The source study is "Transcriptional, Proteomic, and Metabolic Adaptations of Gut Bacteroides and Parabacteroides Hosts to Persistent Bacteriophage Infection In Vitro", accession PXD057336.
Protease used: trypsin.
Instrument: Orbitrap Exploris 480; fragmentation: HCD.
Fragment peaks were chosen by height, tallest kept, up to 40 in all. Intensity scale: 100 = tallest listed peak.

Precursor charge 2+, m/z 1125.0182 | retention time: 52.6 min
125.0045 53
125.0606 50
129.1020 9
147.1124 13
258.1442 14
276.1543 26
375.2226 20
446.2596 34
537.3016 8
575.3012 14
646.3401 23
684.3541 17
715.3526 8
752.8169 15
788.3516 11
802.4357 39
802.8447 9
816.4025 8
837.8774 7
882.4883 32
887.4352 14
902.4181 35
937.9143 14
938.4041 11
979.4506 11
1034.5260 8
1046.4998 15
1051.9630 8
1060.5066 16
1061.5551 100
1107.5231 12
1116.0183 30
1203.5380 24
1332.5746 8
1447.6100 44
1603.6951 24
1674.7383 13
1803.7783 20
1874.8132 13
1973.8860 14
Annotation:
  129.1020 y1-H2O+
  147.1124 y1+
  258.1442 y2-H2O+
  276.1543 y2+
  375.2226 y3+
  446.2596 y4+
  575.3012 y5+
  646.3401 y6+
  715.3526 b6+
  752.8169 b14++
  802.4357 y8+
  816.4025 b7+
  837.8774 b16++
  887.4352 b8+
  937.9143 b18++
  1046.4998 y10+
  1051.9630 b20++
  1116.0183 parent-H2O++
  1203.5380 b11+
  1332.5746 b12+
  1447.6100 b13+
  1603.6951 b15+
  1674.7383 b16+
  1803.7783 b17+
  1874.8132 b18+
  1973.8860 b19+
Proposed sequence: VC(cam)ADRITASNDEDGVAEAVEK, probability 99%
Monoisotopic mass: 2248.0278 Da
Mass error: -2.6 ppm
Cleavages seen: 13 of 20
Precursor neutral mass: 2248.022 Da